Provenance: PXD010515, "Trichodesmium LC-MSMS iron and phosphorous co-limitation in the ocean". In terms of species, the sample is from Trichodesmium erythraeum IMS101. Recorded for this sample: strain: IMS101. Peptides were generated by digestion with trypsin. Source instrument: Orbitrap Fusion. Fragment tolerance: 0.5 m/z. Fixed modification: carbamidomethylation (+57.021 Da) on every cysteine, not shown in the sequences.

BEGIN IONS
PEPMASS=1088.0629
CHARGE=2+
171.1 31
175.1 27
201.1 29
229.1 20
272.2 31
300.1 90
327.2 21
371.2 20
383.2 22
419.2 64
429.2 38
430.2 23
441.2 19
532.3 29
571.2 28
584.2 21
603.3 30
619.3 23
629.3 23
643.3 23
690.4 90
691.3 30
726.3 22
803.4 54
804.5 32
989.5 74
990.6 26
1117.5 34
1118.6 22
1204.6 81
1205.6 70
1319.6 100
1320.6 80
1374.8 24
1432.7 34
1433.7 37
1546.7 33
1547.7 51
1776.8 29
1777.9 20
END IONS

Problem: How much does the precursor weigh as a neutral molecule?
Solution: Applying (m/z − 1.00728) × 2 yields 2174.111 Da.

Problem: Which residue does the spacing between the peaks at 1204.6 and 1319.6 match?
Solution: The residue mass of aspartate (D) is 115.0, which matches the gap of 115.0.

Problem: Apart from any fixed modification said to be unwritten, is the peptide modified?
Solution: No modification to report.

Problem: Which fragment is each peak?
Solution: [(175.1, "y1 +R"), (419.2, "y3 +LM"), (532.3, "y4 +I"), (603.3, "y5 +A"), (690.4, "y6 +S"), (803.4, "y7 +L"), (989.5, "y8 +W"), (1117.5, "y9 +Q"), (1204.6, "y10 +S"), (1319.6, "y11 +D"), (1432.7, "y12 +L"), (1546.7, "y13 +N"), (1776.8, "y15 +TE"), (171.1, "b2 +IG"), (300.1, "b3 +E"), (629.3, "b6 +VTE"), (726.3, "b7-NH3"), (272.2, "a3"), (371.2, "a4"), (691.3, "y6 13C"), (804.5, "y7 13C"), (990.6, "y8 13C"), (1118.6, "y9 13C"), (1205.6, "y10 13C"), (1320.6, "y11 13C"), (1433.7, "y12 13C"), (1777.9, "y15 13C")]

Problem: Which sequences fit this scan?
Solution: IGEVTENLDSQWLSAILMR (confident)

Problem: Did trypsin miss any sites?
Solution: Missed sites: 0.

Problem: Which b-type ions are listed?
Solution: b2, b3 and b6.